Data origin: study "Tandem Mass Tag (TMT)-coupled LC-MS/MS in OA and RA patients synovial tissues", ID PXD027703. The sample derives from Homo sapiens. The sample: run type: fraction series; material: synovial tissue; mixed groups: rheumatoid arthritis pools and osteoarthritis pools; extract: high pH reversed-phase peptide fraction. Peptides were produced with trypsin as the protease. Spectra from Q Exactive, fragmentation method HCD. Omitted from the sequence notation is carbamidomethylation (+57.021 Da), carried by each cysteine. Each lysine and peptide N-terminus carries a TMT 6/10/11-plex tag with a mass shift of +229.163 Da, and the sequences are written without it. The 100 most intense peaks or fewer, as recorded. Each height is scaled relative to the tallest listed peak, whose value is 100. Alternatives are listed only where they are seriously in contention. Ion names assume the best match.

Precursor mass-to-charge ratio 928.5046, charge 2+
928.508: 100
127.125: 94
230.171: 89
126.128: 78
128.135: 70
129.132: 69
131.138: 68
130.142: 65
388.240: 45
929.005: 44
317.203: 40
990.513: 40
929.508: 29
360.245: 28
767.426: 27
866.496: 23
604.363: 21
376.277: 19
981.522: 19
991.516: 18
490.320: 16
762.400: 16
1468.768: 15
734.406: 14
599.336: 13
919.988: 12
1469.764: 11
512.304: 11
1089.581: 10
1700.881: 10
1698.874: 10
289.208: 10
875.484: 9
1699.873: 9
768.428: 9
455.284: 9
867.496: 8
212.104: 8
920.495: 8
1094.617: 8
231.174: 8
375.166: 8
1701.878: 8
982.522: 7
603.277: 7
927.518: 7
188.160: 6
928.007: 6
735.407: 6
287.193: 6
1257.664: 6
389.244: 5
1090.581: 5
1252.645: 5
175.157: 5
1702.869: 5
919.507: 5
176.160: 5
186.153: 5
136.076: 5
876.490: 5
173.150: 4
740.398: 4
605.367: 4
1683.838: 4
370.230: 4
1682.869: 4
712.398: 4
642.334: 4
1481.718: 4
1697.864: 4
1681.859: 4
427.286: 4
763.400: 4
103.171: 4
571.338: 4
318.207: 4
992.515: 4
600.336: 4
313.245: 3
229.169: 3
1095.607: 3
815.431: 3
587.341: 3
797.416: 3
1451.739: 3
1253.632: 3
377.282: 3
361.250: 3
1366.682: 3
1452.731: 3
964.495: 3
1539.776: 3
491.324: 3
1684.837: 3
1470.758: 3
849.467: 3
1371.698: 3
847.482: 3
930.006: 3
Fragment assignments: 376.277: y1 +K; 490.320: y2 +N; 604.363: y3 +N; 767.426: y4 +Y; 866.496: y5 +V; 981.522: y6 +D; 1094.617: y7 +L; 1257.664: y8 +Y; 1468.768: y10 +PN; 317.203: b1 +S; 388.240: b2 +A; 599.336: b4 +PN; 762.400: b5 +Y; 875.484: b6 +L; 990.513: b7 +D; 1089.581: b8 +V; 1252.645: b9 +Y; 1366.682: b10 +N; 587.341: y3-NH3; 849.467: y5-NH3; 964.495: y6-NH3; 1451.739: y10-NH3; 370.230: b2-H2O; 289.208: a1; 360.245: a2; 571.338: a4; 734.406: a5; 919.988: precursor-NH3^2; 928.508: precursor^2; 212.104: int PN; 375.166: int PNY; 603.277: int PNYLD; 136.076: immonium Y; 230.171: whole tag; 126.128: tag reporter; 127.125: tag reporter; 128.135: tag reporter; 129.132: tag reporter; 130.142: tag reporter; 131.138: tag reporter; 231.174: whole tag M+1; 318.207: b1 M+1; 361.250: a2 M+1; 377.282: y1 M+1; 389.244: b2 M+1; 491.324: y2 M+1; 600.336: b4 M+1; 605.367: y3 M+1; 735.407: a5 M+1; 763.400: b5 M+1; 768.428: y4 M+1; 867.496: y5 M+1; 876.490: b6 M+1; 920.495: precursor-NH3^2 M+1; 929.005: precursor^2 M+1; 929.508: precursor^2 M+2; 930.006: precursor^2 M+3; 982.522: y6 M+1; 991.516: b7 M+1; 992.515: b7 M+2; 1090.581: b8 M+1; 1452.731: y10-NH3 M+1; 1469.764: y10 M+1; 1470.758: y10 M+2
Possible peptides:
1. SAPNYLDVYNNK (prob. 99%)
Modifications: only the fixed ones | Chemical formula: C78[13C]8H132N18[15N]2O25 | Monoisotopic mass: 1854.9882 Da | Precursor mass error: +3.5 ppm | Cleavages seen: 10 of 11 | Cleavage: one end was not made by the enzyme | Stretches of unproven order: P3-N4